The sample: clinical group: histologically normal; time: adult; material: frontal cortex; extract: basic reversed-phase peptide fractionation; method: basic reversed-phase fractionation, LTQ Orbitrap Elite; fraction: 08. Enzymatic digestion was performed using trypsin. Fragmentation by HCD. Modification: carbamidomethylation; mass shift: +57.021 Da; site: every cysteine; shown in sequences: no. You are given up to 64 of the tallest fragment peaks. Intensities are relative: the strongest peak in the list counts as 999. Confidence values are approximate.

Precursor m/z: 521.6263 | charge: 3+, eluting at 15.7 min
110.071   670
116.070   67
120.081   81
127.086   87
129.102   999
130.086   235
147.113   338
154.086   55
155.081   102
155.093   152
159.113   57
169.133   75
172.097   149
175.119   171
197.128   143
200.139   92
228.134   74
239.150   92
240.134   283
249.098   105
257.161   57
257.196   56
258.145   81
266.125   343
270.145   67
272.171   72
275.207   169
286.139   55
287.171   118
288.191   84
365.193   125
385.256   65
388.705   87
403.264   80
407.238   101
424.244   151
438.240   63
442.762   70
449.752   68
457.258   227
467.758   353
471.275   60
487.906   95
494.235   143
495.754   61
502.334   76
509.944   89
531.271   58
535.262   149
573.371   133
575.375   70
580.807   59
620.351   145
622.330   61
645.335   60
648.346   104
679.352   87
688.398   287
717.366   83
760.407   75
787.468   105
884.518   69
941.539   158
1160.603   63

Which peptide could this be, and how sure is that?
#1 HQVEKGPVDAVQKK, 99%

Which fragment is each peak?
  129.102 y1-H2O
  110.071 immonium H
  266.125 b2
  147.113 y1
  688.398 y6
  240.134 internal EK-H2O
  130.086 y1-NH3
  275.207 y2
  941.539 y9
  494.235 b4
  197.128 internal PV
  573.371 y5
  365.193 b3
  249.098 b2-NH3
  787.468 y7
  155.081 internal GP
  200.139 internal QV-CO
  388.705 b7 2+
  679.352 b6
  127.086 internal GP-CO
  258.145 internal EK
  403.264 y3
  502.334 y4
  169.133 internal PV-CO
  228.134 internal QV
  442.762 y8 2+
  884.518 y8
  385.256 y3-H2O
  1160.603 b11
  438.240 b8 2+
  495.754 b9 2+
  622.330 b5
  471.275 y9 2+
  580.807 b11 2+
  531.271 b10 2+
  257.161 internal QK
  257.196 y2-H2O
  286.139 internal VDA

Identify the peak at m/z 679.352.
The ion b6 gives the peak at m/z 679.352; it corresponds to the first 6 residues (HQVEKG), charge 1+.